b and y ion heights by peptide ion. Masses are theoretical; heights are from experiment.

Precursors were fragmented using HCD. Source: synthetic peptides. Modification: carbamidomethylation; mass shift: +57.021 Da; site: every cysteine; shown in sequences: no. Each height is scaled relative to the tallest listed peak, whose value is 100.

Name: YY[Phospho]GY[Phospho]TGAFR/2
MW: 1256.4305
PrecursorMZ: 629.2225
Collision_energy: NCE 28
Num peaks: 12
175.12 11 y1
322.19 7 y2
393.22 3 y3
407.10 41 b2
450.25 12 y4
464.12 9 b3
547.69 10 y8^2+
551.29 21 y5
707.15 4 b4
794.32 8 y6
851.34 100 y7
1094.37 35 y8

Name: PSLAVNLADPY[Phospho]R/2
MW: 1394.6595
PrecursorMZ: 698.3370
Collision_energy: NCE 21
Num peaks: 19
175.12 9 y1
185.09 10 b2
298.18 22 b3
369.21 33 b4
468.28 51 b5
515.20 100 y3
582.32 16 b6
606.29 10 y10^2+
630.23 49 y4
695.41 41 b7
701.27 74 y5
766.45 21 b8
814.35 25 y6
881.47 62 b9
928.39 78 y7
1027.46 39 y8
1098.50 23 y9
1211.58 5 y10
1298.61 4 y11

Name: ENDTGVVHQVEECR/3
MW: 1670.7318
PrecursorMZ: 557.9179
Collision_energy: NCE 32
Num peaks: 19
175.12 8 y1
244.09 5 b2
335.15 27 y2
410.68 2 y6^2+
464.19 19 y3
479.21 100 y7^2+
528.75 52 y8^2+
578.28 15 y9^2+
593.23 40 y4
606.79 94 y10^2+
657.32 41 y11^2+
692.30 53 y5
714.83 32 y12^2+
715.33 18 b7
771.85 6 y13^2+
820.36 68 y6
957.42 45 y7
1056.49 15 y8
1212.58 2 y10

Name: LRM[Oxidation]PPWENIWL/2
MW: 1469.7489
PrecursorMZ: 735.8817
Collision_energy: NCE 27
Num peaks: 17
132.10 2 y1
270.19 4 b2
318.18 56 y2
399.21 2 b6^2+
417.23 7 b3
463.73 4 b7^2+
514.28 2 b4
520.75 46 b8^2+
545.31 4 y4
577.29 53 b9^2+
670.33 33 b10^2+
797.41 6 b6
926.46 11 b7
1040.50 38 b8
1054.54 7 y8
1153.58 100 b9
1201.57 2 y9

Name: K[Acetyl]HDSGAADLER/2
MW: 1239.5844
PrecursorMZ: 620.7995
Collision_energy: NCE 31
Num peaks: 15
175.12 14 y1
308.17 76 b2
417.25 23 y3
423.20 14 b3
532.27 2 y4
535.75 62 y10^2+
638.29 4 b6
674.35 3 y6
709.33 3 b7
731.37 19 y7
818.40 44 y8
824.35 7 b8
933.43 100 y9
1066.48 3 b10
1070.49 11 y10

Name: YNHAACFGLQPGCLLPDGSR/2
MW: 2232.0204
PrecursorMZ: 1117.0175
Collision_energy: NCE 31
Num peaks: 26
175.12 13 y1
319.17 75 y3
415.17 50 b3
434.20 2 y4
486.21 32 b4
531.25 71 y5
557.25 23 b5
644.34 13 y6
717.28 14 b6
757.42 6 y7
864.35 15 b7
917.45 4 y8
921.37 12 b8
974.47 8 y9
978.46 16 y18^2+
1034.45 18 b9
1071.53 100 y10
1162.51 29 b10
1199.58 21 y11
1312.67 10 y12
1369.69 32 y13
1516.76 15 y14
1676.79 19 y15
1702.78 6 b15
1747.83 29 y16
1818.86 17 y17

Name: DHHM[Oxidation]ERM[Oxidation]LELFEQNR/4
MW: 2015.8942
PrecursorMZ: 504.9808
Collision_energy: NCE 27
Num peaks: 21
175.12 7 y1
209.11 1 y3^2+
253.09 9 b2
273.64 3 y4^2+
289.16 12 y2
347.17 10 y5^2+
361.49 2 b8^3+
390.15 3 b3
403.71 1 y6^2+
404.50 22 b9^3+
417.22 49 y3
442.20 3 b10^3+
485.19 5 b7^2+
541.73 12 b8^2+
546.26 70 y4
606.25 100 b9^2+
662.79 71 b10^2+
693.33 25 y5
736.33 9 b11^2+
800.85 1 b12^2+
806.42 5 y6

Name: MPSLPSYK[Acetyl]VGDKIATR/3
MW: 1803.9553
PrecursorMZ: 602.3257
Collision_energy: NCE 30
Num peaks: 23
175.12 1 y1
229.10 5 b2
316.13 6 b3
347.20 2 y3
380.72 1 y7^2+
429.22 3 b4
430.25 1 y8^2+
460.29 2 y4
515.31 1 y9^2+
588.38 4 y5
596.84 4 y10^2+
640.35 5 y11^2+
688.88 100 y12^2+
703.41 1 y6
745.42 12 y13^2+
760.43 10 y7
788.94 21 y14^2+
837.46 28 y15^2+
859.50 7 y8
1029.61 4 y9
1192.67 1 y10
1279.70 2 y11
1376.75 4 y12